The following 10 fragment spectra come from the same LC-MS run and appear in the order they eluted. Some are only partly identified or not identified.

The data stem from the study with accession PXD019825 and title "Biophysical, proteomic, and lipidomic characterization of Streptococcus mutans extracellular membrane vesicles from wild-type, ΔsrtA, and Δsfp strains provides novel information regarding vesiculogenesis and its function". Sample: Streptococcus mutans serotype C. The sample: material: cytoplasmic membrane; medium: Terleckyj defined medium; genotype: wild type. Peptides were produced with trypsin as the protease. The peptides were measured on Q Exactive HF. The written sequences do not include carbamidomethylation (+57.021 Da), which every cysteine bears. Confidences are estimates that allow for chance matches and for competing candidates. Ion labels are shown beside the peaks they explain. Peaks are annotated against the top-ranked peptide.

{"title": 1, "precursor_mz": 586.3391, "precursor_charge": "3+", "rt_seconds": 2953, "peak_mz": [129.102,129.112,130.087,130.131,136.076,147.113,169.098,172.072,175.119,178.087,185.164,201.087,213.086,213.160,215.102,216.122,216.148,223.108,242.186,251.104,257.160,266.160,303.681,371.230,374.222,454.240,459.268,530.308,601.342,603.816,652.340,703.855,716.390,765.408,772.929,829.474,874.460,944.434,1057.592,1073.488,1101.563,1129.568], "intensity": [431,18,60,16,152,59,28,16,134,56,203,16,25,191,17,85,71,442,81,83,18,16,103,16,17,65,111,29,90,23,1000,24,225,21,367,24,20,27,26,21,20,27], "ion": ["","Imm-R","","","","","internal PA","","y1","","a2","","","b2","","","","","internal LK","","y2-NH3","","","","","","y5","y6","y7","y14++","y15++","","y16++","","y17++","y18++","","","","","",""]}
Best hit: VLLKPAVEGAGVAAGGAVR + a sodium ion in place of a proton (+21.982 Da) (site open)
How sure: good
Protein's organism: Streptococcus mutans

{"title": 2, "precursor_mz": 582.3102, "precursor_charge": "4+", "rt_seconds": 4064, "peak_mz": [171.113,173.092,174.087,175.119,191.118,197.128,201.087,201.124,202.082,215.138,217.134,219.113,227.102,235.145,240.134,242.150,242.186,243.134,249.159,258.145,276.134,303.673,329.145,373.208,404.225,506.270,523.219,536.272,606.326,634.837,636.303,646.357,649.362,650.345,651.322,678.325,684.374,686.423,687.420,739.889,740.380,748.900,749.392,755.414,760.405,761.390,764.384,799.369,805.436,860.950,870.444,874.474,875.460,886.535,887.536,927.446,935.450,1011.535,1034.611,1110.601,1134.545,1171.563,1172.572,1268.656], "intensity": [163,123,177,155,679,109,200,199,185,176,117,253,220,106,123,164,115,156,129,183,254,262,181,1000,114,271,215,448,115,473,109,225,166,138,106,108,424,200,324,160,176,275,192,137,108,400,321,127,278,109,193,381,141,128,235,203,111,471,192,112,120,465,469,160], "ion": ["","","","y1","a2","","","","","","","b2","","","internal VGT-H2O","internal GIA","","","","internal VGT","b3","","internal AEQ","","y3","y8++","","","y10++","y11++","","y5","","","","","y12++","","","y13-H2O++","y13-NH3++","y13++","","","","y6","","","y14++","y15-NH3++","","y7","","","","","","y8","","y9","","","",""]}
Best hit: AFGIAEQLEVGTVHIN[Deamidated]NKTQR
How sure: good
Alternatives: AFGIAEQLEVGTVHINN[Deamidated]KTQR - speculative
The fragments leave the site open.
Modified residues: deamidation on N16
Chemical formula: C101H164N30O33
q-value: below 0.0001
Protein's organism: Streptococcus mutans

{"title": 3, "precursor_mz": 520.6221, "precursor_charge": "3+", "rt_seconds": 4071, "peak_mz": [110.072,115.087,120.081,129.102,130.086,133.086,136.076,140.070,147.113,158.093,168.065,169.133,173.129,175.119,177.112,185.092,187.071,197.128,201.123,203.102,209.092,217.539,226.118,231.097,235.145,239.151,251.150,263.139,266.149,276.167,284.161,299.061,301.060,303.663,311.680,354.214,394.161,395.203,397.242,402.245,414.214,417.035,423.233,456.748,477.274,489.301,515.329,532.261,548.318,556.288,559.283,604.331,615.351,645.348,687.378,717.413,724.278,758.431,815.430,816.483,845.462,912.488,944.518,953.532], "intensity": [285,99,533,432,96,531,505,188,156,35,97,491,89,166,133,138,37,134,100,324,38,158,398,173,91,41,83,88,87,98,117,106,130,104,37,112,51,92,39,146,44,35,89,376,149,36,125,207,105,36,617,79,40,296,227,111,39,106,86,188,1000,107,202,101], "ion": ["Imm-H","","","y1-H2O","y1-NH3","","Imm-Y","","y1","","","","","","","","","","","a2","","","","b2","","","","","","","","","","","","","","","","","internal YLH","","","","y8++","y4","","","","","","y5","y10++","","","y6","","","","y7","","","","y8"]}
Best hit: TEVYLHVIDQTLK picked at isotope +1
How sure: firm
Modified residues: none
Chemical formula: C71H115N17O22
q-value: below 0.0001
Protein's organism: Streptococcus mutans

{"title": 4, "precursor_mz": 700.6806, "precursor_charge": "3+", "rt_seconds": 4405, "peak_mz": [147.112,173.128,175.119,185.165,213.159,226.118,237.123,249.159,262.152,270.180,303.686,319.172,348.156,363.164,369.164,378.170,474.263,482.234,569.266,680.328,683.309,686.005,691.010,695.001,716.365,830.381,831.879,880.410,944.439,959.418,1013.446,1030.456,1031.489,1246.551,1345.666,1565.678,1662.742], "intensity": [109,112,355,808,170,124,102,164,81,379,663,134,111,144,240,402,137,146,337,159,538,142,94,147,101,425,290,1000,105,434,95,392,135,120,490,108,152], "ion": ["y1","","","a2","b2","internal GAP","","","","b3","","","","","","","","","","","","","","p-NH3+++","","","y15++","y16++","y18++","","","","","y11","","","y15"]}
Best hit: LVGAPPGYVGYEEAGQLTEK plus a sodium ion in place of a proton (+21.982 Da), site not determined
How sure: tentative

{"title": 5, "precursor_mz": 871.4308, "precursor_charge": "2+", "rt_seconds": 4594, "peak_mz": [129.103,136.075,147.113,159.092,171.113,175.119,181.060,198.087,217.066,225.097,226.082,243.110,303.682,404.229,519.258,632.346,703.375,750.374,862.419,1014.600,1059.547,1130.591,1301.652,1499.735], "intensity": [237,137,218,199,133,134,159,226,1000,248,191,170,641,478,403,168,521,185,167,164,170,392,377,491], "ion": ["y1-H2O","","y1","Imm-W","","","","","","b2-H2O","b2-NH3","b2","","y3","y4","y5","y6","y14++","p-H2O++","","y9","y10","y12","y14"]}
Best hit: QNPTGNAENIALDWAK
How sure: firm
Modified residues: none
Chemical formula: C75H116N22O26
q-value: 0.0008
Protein's organism: Streptococcus mutans
Peptide ends: one end was not made by the enzyme

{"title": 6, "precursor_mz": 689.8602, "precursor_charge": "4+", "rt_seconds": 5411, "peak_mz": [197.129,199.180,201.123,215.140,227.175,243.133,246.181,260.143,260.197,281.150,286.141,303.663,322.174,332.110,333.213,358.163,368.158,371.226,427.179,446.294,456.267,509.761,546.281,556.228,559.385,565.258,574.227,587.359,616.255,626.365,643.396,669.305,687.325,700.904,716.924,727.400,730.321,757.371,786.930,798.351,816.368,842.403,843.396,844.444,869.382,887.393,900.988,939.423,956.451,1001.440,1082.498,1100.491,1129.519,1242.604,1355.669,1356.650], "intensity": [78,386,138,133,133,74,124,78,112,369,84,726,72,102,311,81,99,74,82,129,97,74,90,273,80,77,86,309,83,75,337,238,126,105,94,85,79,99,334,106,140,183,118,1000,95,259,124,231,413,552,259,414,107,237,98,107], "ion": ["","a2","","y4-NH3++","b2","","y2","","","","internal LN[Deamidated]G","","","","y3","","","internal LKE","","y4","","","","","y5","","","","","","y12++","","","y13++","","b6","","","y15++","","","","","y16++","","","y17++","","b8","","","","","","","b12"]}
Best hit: ILKENEDNLN[Deamidated]GDDVREGLTAIISVK
How sure: good
Modified residues: deamidation on N10
Chemical formula: C117H198N32O44
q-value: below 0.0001
Protein's organism: Streptococcus mutans

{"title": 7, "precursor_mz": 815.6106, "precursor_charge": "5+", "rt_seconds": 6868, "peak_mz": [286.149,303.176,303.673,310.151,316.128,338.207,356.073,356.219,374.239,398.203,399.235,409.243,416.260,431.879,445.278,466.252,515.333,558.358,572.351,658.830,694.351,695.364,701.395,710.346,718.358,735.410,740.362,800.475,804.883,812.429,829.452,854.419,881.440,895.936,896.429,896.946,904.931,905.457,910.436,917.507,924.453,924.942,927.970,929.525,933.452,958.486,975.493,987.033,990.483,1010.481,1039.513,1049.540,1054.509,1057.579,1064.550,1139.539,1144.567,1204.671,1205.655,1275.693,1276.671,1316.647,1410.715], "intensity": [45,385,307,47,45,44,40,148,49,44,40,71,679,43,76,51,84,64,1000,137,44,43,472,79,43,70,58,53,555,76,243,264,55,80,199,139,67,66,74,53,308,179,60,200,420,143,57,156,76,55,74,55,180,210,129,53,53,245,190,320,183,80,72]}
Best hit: unidentified

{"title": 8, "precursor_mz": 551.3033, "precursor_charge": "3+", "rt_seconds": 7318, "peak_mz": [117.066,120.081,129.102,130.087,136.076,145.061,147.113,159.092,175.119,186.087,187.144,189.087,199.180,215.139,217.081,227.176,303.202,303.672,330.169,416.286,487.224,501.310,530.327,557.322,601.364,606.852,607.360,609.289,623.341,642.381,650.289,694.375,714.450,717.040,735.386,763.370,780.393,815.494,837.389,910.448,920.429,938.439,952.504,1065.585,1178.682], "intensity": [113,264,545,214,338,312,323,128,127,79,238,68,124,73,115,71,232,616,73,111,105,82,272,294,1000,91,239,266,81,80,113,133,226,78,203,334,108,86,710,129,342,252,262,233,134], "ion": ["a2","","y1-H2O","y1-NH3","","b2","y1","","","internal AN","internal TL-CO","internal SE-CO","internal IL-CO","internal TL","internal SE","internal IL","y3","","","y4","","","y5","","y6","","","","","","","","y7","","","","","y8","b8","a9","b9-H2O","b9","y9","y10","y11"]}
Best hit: SGSEILLDTLANLGVK, carrying a sodium ion in place of a proton (+21.982 Da) at an undetermined site
How sure: good
Protein's organism: Streptococcus mutans

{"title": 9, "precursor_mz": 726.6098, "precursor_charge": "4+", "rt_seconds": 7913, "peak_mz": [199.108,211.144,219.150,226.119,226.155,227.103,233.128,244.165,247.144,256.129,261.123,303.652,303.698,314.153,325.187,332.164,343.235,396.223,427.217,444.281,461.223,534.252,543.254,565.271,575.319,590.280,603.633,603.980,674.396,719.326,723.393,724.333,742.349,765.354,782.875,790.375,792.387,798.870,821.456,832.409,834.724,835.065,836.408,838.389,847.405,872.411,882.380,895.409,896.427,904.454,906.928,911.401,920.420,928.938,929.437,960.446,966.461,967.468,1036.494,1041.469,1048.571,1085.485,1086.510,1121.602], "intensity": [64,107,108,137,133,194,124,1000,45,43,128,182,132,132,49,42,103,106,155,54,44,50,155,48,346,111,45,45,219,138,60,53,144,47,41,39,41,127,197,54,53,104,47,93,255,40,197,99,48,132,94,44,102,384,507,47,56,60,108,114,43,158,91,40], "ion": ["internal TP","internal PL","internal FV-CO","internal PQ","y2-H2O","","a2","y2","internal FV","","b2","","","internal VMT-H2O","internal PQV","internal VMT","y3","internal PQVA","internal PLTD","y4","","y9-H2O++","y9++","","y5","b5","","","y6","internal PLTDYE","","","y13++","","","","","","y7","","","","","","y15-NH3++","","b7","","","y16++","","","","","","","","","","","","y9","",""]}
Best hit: YPLTDYELTPQVAIVDPEFVMTVPK with a calcium ion in place of two protons (+37.947 Da) (unlocalised)
How sure: good
Protein's organism: Streptococcus mutans

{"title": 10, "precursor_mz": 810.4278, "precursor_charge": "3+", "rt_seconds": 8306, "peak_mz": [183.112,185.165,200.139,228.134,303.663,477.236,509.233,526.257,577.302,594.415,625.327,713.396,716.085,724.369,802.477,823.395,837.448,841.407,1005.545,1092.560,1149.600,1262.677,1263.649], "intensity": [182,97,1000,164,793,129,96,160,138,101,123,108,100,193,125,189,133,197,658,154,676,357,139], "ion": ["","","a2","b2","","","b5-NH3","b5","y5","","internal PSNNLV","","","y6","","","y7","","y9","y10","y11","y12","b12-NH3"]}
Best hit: NIPSNNLVDTVIGSPALFLEGMK
How sure: good
Modified residues: none
Chemical formula: C108H177N27O34S
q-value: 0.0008
Protein's organism: Streptococcus mutans
Peptide ends: one end was not made by the enzyme